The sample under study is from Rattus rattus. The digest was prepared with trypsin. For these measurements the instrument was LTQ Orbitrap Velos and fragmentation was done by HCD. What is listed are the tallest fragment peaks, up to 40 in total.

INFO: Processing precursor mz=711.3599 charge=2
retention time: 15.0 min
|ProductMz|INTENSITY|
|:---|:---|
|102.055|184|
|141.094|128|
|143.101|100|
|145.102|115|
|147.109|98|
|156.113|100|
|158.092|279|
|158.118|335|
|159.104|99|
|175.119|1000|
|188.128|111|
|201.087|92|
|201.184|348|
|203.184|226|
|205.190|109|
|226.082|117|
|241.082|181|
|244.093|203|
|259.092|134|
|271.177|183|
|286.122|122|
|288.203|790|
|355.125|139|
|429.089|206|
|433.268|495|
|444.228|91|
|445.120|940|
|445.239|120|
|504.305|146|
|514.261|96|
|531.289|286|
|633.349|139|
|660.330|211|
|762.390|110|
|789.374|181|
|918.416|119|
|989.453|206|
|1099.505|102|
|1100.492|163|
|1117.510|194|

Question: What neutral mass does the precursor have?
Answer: 1420.705 Da; that is (m/z − 1.00728) times 2.

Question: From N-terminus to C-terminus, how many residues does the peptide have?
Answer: It contains 9 residues.

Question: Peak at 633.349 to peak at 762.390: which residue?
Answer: The gap amounts to 129.041; the matching residue is glutamate (E) at residue mass 129.043.

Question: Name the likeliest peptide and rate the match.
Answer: (itraq8)-QAEEENELR
Reliability: 99%

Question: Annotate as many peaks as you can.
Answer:
m/z 175.119: y1
m/z 288.203: y2
m/z 433.268: b1
m/z 531.289: y4
m/z 158.092: y1-17
m/z 660.330: y5
m/z 989.453: y8
m/z 244.093: internal EN
m/z 102.055: immonium E
m/z 271.177: y2-17
m/z 789.374: y6
m/z 241.082: internal EE-18
m/z 504.305: b2
m/z 633.349: b3
m/z 259.092: internal EE
m/z 918.416: y7
m/z 226.082: internal EN-18
m/z 762.390: b4
m/z 514.261: y4-17
m/z 201.087: internal AE

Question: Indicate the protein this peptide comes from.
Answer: Formin-like 2 (Fmnl2, A0ABK0LBX3, Rattus norvegicus), residues 989 to 997.